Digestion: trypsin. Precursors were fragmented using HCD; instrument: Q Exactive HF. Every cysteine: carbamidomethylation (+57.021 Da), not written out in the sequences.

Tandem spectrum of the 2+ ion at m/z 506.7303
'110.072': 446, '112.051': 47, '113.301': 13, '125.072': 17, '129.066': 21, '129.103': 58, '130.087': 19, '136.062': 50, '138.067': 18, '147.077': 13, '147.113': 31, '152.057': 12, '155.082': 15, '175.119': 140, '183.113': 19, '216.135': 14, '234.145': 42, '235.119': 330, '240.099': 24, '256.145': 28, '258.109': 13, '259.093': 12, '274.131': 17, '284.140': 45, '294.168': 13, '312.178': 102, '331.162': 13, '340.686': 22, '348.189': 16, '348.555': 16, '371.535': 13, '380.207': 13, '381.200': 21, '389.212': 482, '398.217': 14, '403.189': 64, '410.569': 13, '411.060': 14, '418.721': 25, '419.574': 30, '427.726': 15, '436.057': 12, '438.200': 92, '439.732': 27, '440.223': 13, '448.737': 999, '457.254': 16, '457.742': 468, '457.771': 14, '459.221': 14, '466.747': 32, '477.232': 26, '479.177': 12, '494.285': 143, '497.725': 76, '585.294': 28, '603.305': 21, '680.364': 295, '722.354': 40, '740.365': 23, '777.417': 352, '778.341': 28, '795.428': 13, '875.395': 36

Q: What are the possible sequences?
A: {"HPWIS[+79.9663]HR": "99%"}

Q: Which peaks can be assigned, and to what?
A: 110.072 (immonium H); 175.119 (y1); 235.119 (b2); 256.145 (int(PW-CO)); 284.140 (int(PW)); 294.168 (y2-H2O); 312.178 (y2); 340.686 (y5-H3PO4^2); 381.200 (y3-H3PO4); 389.212 (y6-H3PO4^2); 403.189 (b3-H2O); 438.200 (y6^2); 457.742 (p-H3PO4^2); 479.177 (y3); 494.285 (y4-H3PO4); 497.725 (p-H2O^2); 603.305 (b5-H3PO4); 680.364 (y5-H3PO4); 740.365 (b6-H3PO4); 777.417 (y6-H3PO4); 778.341 (y5); 875.395 (y6)

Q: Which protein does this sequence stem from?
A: Calcium/calmodulin-dependent protein kinase type II subunit alpha (CAMK2A, Q9UQM7), residues 268 to 274.

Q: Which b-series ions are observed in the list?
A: b2.

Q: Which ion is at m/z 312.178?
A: m/z: 312.178 | Ion: y2 | Description: the last 2 residues (HR), charge 1+